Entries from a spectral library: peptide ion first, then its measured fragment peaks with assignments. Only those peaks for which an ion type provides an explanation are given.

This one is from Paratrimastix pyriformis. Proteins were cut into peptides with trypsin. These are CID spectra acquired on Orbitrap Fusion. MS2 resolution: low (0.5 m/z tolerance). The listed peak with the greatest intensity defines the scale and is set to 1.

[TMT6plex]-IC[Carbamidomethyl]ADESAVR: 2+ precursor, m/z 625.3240
[257.21,0.04] <y2-NH3>
[315.29,0.08] <a1>
[343.29,0.14] <b1>
[345.26,0.03] <y3>
[432.25,0.35] <y4>
[503.29,0.07] <b2>
[543.35,0.07] <y5-H2O>
[546.39,0.02] <a3>
[561.24,0.85] <y5>
[562.19,0.07] <y5 M+1>
[574.29,0.06] <b3>
[616.48,0.26] <precursor-H2O^2>
[689.35,1.00] <b4>
[690.49,0.06] <b4 M+1>
[747.30,0.07] <y7>
[790.39,0.03] <a5>
[818.37,0.30] <b5>
[887.40,0.06] <b6-H2O>
[905.49,0.08] <b6>
[907.48,0.36] <y8>
[958.49,0.05] <b7-H2O>
[976.62,0.27] <b7>
[1075.63,0.22] <b8>
Probability correct: 0.99

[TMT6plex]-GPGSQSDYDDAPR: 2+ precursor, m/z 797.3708
[255.24,0.05] <y2-NH3>
[272.19,0.06] <y2>
[287.25,0.04] <b1>
[343.25,0.57] <y3>
[458.21,0.47] <y4>
[459.30,0.04] <y4 M+1>
[528.15,0.04] <b4>
[654.28,0.04] <y12^2>
[656.27,0.07] <b5>
[736.22,0.58] <y6>
[737.30,0.04] <y6 M+1>
[788.39,0.25] <precursor-H2O^2>
[851.35,0.03] <y7>
[858.43,0.69] <b7>
[938.35,0.06] <y8>
[1021.53,0.03] <b8>
[1136.56,0.66] <b9>
[1153.53,0.03] <y10>
[1233.51,0.03] <b10-H2O>
[1251.61,1.00] <b10>
[1252.73,0.12] <b10 M+1>
[1307.62,0.13] <y12>
[1322.64,0.19] <b11>
Probability correct: 0.99